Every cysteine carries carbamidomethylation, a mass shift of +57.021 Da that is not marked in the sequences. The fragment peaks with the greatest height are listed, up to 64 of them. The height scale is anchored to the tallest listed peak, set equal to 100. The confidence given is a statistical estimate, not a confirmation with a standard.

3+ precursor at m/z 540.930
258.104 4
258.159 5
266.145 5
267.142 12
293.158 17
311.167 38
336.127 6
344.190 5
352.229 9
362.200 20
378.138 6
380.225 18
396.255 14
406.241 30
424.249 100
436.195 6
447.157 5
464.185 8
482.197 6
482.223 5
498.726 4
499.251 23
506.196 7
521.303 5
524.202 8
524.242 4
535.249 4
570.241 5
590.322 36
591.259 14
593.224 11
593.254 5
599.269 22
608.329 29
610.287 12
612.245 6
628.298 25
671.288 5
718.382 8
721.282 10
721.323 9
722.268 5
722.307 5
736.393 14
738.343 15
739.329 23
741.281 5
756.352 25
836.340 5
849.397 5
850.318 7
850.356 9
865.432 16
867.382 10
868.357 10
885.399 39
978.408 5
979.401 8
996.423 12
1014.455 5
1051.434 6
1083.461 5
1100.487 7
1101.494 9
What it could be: {"QVT[Dehydrated]IPSQEQEHSQK": "85%"}
Modified residues: dehydration on T3 | Calculated mass: 1619.7903 Da | Explained intensity: 72% | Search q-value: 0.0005
Fragment annotation: y3 at 362.200; y4 at 499.251; y5 at 628.298; y6 at 756.352; y7 at 885.399; y9 at 1100.487; y10 2+ at 599.269; b3 at 311.167; b4 at 424.249; b5 at 521.303; b6 at 608.329; b7 at 736.393; b8 at 865.432; y3-H2O at 344.190; y4-NH3 at 482.223; y5-H2O at 610.287; y6-H2O at 738.343; y6-NH3 at 739.329; y7-H2O at 867.382; y7-NH3 at 868.357; y8-NH3 at 996.423; y8-NH3 2+ at 498.726; y9-NH3 at 1083.461; b3-H2O at 293.158; b4-H2O at 406.241; b6-H2O at 590.322; b7-H2O at 718.382; a4 at 396.255; precursor-NH3 3+ at 535.249; QE internal at 258.104; QEHS internal at 482.197; EQEH internal at 524.202

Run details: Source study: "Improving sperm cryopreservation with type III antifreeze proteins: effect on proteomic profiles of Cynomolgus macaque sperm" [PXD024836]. Sample details: organism: Macaca fascicularis; material: sperm. Protease for the digest: trypsin. Source instrument: timsTOF Pro.